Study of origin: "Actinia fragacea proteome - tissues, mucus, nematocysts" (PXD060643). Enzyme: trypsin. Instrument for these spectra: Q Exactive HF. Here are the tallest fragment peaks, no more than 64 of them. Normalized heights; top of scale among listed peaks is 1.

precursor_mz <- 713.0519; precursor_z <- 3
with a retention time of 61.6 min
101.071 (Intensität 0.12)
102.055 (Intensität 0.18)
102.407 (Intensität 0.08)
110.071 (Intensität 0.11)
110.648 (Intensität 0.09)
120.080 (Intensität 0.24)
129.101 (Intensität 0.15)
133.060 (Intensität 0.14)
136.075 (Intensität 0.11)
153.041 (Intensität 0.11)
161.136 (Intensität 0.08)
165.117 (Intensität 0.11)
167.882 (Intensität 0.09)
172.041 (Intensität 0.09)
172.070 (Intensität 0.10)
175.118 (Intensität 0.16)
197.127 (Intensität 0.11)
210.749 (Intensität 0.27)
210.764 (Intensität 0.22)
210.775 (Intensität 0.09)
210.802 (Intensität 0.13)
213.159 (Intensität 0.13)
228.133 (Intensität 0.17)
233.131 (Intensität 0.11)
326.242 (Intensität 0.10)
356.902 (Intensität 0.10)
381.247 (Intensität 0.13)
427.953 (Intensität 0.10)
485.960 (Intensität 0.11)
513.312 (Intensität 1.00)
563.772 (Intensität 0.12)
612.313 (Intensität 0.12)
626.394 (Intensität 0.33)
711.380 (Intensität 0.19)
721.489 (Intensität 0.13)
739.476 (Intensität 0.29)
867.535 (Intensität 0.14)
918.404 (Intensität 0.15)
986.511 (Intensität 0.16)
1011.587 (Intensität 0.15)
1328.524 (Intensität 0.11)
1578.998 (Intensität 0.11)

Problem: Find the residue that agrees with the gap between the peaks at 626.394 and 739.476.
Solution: The match is leucine or isoleucine (L/I): gap 113.082, residue mass 113.084.

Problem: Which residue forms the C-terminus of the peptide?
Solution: Arginine (R).

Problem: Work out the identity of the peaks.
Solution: {"175.118": "y1 +R", "513.312": "y4 +PQI", "626.394": "y5 +I", "739.476": "y6 +L", "867.535": "y7 +Q", "1011.587": "y9 +GS", "197.127": "b2 +PV", "381.247": "b4 +IA", "612.313": "b6 +C(cam)A", "711.380": "b7 +V", "101.071": "immonium Q", "102.055": "immonium E"}

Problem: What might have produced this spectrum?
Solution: PVIAC(cam)AVTANEGSQLIPQIR, probability 0.99